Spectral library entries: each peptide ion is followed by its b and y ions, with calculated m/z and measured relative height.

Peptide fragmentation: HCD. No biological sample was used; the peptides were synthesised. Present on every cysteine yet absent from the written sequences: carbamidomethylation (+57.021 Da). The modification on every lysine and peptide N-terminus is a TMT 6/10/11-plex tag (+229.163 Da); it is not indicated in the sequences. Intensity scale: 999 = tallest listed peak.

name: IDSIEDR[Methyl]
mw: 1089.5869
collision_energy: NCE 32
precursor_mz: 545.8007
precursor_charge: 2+
mz: [189.1346, 304.1616, 343.2543, 433.2041, 458.2812, 545.3132, 633.3203, 658.3973, 748.3472, 787.4399, 902.4669]
intensity: [989, 769, 160, 20, 380, 999, 330, 150, 160, 450, 460]
ann: ["y1", "y2", "b1", "y3", "b2", "b3", "y5", "b4", "y6", "b5", "b6"]

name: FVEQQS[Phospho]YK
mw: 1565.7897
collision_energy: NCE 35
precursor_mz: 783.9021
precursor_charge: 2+
mz: [376.2757, 377.2386, 476.3070, 539.3391, 605.3496, 733.4082, 861.4668]
intensity: [989, 999, 579, 500, 649, 430, 270]
ann: ["y1", "b1", "b2", "y2", "b3", "b4", "b5"]

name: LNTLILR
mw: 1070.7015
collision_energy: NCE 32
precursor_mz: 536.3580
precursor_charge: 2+
mz: [175.1190, 288.2030, 343.2543, 401.2871, 457.2972, 558.3448, 615.4188, 671.4290, 729.4617, 784.5130, 897.5970]
intensity: [929, 50, 180, 40, 70, 320, 70, 739, 300, 999, 460]
ann: ["y1", "y2", "b1", "y3", "b2", "b3", "y5", "b4", "y6", "b5", "b6"]

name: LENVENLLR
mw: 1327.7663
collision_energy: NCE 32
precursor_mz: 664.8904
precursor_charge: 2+
mz: [175.1190, 288.2030, 343.2543, 401.2871, 472.2969, 515.3300, 586.3398, 644.3726, 685.4082, 743.4410, 814.4508, 857.4839, 928.4937, 986.5266, 1041.5778, 1154.6619]
intensity: [999, 80, 310, 80, 310, 410, 360, 200, 430, 110, 679, 340, 999, 529, 839, 539]
ann: ["y1", "y2", "b1", "y3", "b2", "y4", "b3", "y5", "b4", "y6", "b5", "y7", "b6", "y8", "b7", "b8"]

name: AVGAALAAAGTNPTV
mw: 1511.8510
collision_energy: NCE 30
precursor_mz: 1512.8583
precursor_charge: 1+
mz: [301.2073, 316.1867, 400.2757, 430.2296, 457.2972, 528.3343, 599.3714, 659.3359, 712.4555, 730.3730, 783.4926, 854.5297, 925.5668, 982.5883, 1083.6360, 1197.6790, 1395.7793]
intensity: [170, 140, 260, 20, 100, 340, 679, 30, 739, 20, 999, 929, 639, 280, 250, 509, 30]
ann: ["b1", "y3", "b2", "y4", "b3", "b4", "b5", "y7", "b6", "y8", "b7", "b8", "b9", "b10", "b11", "b12", "b14"]

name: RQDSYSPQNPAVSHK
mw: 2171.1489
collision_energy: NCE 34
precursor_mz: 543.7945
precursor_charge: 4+
mz: [257.1710, 257.6686, 300.6870, 315.1821, 350.2212, 358.6981, 376.2757, 385.7397, 386.2713, 434.2661, 440.2297, 483.7458, 513.3347, 532.2722, 596.3014, 600.3667, 603.8433, 629.3568, 653.3229, 699.4351, 701.8492, 737.3678, 770.4722, 786.9020, 830.4180, 867.5250, 879.4522, 966.4843, 1191.5956, 1305.6385]
intensity: [190, 50, 140, 210, 40, 20, 430, 20, 10, 70, 50, 470, 230, 40, 559, 490, 30, 60, 999, 250, 80, 160, 50, 20, 20, 70, 20, 60, 30, 30]
ann: ["y2++", "b2++", "y3++", "b3++", "y4++", "b4++", "y1", "y5++", "b1", "y6++", "b5++", "b6++", "y2", "b7++", "b8++", "y3", "y9++", "b3", "b9++", "y4", "b10++", "b11++", "y5", "b12++", "b13++", "y6", "b5", "b6", "b8", "b9"]